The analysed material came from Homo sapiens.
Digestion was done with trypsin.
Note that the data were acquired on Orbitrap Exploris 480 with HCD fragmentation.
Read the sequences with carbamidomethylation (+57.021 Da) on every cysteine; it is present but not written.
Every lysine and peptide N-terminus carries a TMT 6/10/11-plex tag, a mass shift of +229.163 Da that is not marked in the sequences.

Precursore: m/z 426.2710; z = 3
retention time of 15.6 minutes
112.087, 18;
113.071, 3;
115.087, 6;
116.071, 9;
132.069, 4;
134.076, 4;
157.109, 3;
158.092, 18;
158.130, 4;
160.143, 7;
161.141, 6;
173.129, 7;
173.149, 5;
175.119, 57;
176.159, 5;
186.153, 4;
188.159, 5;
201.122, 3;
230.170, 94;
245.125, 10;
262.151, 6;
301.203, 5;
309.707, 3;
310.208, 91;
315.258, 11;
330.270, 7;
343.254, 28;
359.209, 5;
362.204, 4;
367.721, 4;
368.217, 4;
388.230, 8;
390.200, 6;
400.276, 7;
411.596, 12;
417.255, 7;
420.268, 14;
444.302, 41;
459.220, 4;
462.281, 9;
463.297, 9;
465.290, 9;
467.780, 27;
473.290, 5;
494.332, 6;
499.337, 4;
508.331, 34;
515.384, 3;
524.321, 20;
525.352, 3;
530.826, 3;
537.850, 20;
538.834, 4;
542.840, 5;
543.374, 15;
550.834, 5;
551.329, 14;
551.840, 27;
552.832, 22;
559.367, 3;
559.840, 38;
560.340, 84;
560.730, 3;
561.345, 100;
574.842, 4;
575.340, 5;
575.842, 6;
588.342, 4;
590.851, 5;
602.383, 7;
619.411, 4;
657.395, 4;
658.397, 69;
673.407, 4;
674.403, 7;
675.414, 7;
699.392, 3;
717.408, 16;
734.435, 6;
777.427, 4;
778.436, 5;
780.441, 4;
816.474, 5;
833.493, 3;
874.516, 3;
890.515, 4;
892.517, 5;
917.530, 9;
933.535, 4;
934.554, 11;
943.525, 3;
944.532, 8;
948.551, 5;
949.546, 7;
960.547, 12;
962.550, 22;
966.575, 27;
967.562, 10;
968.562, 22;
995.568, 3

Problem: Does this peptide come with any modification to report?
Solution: No, nothing to report.

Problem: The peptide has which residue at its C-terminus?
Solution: Arginine, R.

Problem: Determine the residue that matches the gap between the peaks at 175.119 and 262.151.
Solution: The step is 87.032; serine (S) has residue mass 87.032 and matches it.

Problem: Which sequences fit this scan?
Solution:
1) LTVDKSR 0.99

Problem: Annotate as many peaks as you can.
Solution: cleaved tag (230.170), y(3)++ (310.208), b(4)+ (658.397), y(1)+ (175.119), b(2)+ (444.302), b(5)++ (508.331), b(1)+ (343.254), y(6)++ (467.780), y(1)-NH3+ (158.092), immonium R-NH3 (112.087), y(4)-NH3+ (717.408), b(3)+ (543.374), prec-H2O+++ (420.268), a(1)+ (315.258), y(6)+ (934.554), y(2)-NH3+ (245.125), y(6)-NH3+ (917.530), y(5)++ (417.255), y(3)-NH3+ (602.383), internal TV-CO (173.129), y(4)+ (734.435), y(2)+ (262.151), y(4)-NH3++ (359.209), y(5)-NH3+ (816.474), y(3)-H2O++ (301.203), internal DK (473.290), b(6)-H2O++ (542.840), y(3)+ (619.411), internal TVDK (673.407), y(4)++ (367.721), y(1)-H2O+ (157.109), internal TV (201.122)

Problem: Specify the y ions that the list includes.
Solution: y1, y2, y3, y4, y5 and y6.